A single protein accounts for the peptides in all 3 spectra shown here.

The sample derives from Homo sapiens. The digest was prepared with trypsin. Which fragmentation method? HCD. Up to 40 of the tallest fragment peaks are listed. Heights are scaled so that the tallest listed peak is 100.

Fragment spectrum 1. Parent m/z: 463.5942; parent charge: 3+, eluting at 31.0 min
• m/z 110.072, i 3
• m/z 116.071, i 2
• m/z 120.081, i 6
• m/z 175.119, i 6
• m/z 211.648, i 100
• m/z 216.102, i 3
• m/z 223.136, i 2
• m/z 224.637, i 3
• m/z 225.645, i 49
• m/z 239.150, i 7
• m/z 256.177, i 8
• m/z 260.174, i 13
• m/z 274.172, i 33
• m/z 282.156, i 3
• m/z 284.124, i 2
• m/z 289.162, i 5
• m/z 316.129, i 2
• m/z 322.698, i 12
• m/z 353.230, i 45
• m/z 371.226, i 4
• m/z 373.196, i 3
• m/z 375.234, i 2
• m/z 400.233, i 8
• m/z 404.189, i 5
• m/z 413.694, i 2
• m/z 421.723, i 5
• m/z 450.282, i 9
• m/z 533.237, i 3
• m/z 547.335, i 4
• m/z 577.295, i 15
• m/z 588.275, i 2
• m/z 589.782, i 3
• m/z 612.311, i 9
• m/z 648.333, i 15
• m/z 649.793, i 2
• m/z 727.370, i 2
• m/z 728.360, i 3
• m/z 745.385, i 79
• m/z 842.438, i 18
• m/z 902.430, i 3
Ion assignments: 175.119 is y(1); 225.645 is b(4)++; 239.150 is b(2)-NH3; 256.177 is b(2); 274.172 is b(5)++; 284.124 is int(PAD); 322.698 is b(6)++; 353.230 is b(3); 371.226 is b(7)++; 373.196 is y(7)++; 375.234 is y(3); 421.723 is y(8)++; 450.282 is b(4); 547.335 is b(5); 577.295 is y(5); 648.333 is y(6); 727.370 is y(7)-H2O; 728.360 is y(7)-NH3; 745.385 is y(7); 842.438 is y(8)
Best hit: VRPPPPPADSVTR - 99%

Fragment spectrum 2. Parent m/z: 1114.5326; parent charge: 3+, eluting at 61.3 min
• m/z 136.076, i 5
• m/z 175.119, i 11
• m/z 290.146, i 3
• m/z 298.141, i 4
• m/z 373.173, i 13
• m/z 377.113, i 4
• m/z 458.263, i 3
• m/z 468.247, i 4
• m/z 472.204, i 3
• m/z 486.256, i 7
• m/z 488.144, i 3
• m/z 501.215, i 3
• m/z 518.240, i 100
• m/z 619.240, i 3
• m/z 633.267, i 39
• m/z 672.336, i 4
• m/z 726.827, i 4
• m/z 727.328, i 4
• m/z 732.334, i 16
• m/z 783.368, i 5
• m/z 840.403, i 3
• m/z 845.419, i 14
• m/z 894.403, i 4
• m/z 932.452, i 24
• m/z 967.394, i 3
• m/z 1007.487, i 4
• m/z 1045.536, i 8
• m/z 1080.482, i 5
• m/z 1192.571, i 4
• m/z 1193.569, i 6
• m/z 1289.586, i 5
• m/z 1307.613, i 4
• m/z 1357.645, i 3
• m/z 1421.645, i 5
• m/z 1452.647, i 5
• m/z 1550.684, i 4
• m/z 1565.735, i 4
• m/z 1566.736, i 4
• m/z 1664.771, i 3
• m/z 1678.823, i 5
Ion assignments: 136.076 is Y immonium; 175.119 is y(1); 290.146 is y(2); 298.141 is b(3)-H2O; 373.173 is b(4); 377.113 is int(NDM(+15.99)); 458.263 is a(5); 468.247 is b(5)-H2O; 472.204 is int(LEND); 486.256 is b(5); 501.215 is y(4)-NH3; 518.240 is y(4); 633.267 is y(5); 672.336 is b(6); 726.827 is b(13)++; 727.328 is b(13)++ 13C; 732.334 is y(6); 783.368 is b(14)++; 845.419 is y(7); 932.452 is y(8); 1045.536 is y(9); 1192.571 is y(10); 1193.569 is y(10) 13C; 1289.586 is b(12); 1357.645 is y(12)-CH4SO; 1421.645 is y(12); 1452.647 is b(13); 1550.684 is y(13); 1565.735 is b(14); 1566.736 is b(14) 13C; 1678.823 is b(15)
Best hit: DTVGIWGEGKDMYLILENDM(+15.99)LSLVDPMDR - 99%

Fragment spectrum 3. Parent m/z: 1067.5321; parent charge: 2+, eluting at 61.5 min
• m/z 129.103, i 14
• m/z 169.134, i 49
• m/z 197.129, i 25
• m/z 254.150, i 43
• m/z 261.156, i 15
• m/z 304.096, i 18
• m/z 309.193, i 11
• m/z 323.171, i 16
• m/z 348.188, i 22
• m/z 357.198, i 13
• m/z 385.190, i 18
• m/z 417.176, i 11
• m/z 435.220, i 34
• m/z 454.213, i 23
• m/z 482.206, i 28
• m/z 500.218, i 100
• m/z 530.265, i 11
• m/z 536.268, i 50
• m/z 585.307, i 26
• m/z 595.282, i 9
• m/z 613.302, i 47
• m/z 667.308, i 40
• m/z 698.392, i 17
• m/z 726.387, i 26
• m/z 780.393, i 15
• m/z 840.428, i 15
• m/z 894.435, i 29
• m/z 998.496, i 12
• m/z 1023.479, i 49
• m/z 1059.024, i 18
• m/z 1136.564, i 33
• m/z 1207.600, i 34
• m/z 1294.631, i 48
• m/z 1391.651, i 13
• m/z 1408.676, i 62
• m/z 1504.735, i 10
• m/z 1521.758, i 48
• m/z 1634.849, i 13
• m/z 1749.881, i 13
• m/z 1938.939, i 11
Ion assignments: 129.103 is y(1)-H2O; 169.134 is a(2); 197.129 is b(2); 254.150 is b(3); 261.156 is y(2); 304.096 is int(GMD); 348.188 is y(3); 357.198 is a(4); 385.190 is b(4); 435.220 is y(4); 482.206 is b(5)-H2O; 500.218 is b(5); 536.268 is y(5); 585.307 is a(6); 613.302 is b(6); 667.308 is y(6); 698.392 is a(7); 726.387 is b(7); 780.393 is y(7); 840.428 is b(8); 894.435 is y(8); 998.496 is b(10); 1023.479 is y(9); 1059.024 is precursor-NH3++; 1136.564 is y(10); 1207.600 is y(11); 1294.631 is y(12); 1391.651 is y(13)-NH3; 1408.676 is y(13); 1504.735 is y(14)-NH3; 1521.758 is y(14); 1634.849 is y(15); 1749.881 is y(16)
Best hit: PVGMDILNSAIENLMTSSNK - 99%

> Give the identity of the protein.
Amyloid beta precursor protein binding family B member 2 (APBB2, Q92870).

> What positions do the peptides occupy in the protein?
DTVGIWGEGKDMYLILENDMLSLVDPMDR (459-487), PVGMDILNSAIENLMTSSNK (603-622), VRPPPPPADSVTR (719-731).

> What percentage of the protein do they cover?
8% of the sequence (62 out of 758 residues).